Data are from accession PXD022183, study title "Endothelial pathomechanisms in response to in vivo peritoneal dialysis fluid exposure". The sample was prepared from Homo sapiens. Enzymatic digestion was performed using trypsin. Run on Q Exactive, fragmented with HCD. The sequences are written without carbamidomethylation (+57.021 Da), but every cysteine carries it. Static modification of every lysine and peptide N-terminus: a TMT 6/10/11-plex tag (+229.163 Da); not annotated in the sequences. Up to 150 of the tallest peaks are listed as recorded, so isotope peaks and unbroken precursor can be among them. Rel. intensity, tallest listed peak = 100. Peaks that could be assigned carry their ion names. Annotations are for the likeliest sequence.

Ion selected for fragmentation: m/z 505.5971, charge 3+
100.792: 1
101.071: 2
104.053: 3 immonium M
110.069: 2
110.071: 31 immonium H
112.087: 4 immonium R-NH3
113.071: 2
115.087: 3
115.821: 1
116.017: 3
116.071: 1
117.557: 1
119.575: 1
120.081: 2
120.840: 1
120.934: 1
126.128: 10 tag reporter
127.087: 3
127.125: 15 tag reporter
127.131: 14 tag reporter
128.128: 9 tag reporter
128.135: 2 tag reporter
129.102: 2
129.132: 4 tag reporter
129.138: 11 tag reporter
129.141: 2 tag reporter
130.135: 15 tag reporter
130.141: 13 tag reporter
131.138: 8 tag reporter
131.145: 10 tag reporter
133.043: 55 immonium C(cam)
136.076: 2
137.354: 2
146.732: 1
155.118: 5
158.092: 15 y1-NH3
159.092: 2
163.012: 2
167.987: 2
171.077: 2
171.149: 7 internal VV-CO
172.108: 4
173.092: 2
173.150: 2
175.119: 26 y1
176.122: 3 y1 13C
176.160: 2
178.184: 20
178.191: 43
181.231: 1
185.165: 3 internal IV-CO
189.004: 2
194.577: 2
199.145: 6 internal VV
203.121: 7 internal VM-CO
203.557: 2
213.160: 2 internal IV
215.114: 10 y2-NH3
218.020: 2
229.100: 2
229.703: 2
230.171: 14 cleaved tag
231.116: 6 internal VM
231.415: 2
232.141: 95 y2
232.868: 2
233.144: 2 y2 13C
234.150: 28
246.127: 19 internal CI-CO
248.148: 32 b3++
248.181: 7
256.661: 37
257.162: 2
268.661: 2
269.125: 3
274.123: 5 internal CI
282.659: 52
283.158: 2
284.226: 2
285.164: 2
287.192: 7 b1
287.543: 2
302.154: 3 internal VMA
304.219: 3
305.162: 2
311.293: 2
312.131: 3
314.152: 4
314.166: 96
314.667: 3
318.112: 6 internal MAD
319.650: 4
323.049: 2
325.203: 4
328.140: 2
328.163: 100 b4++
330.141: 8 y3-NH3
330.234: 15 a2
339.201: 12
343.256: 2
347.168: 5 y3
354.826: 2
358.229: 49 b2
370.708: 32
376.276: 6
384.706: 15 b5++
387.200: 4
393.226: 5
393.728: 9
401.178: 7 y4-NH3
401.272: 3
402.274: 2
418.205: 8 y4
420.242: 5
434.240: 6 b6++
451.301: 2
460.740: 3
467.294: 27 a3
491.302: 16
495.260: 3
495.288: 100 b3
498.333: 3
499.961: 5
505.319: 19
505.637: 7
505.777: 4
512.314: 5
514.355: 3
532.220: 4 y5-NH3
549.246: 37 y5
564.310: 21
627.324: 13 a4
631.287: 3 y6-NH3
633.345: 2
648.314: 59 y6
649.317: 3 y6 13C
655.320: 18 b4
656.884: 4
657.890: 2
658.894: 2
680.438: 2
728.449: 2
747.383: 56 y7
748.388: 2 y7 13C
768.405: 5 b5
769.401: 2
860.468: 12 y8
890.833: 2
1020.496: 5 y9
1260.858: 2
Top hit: GAHCIVVMADGR [near certain]
Modifications: only the fixed ones; Molecular formula: C60[13C]4H108N19[15N]O18S2; Precursor mass error: -0.1 ppm; Bond coverage: 11 of 11; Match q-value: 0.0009; From protein: Mitochondrial potassium channel ATP-binding subunit (ABCB8, Q9NUT2); Residues: 675-686; Organism: Homo sapiens; Precursor neutral mass: 1513.769 Da; Order not fixed by the main ion series: none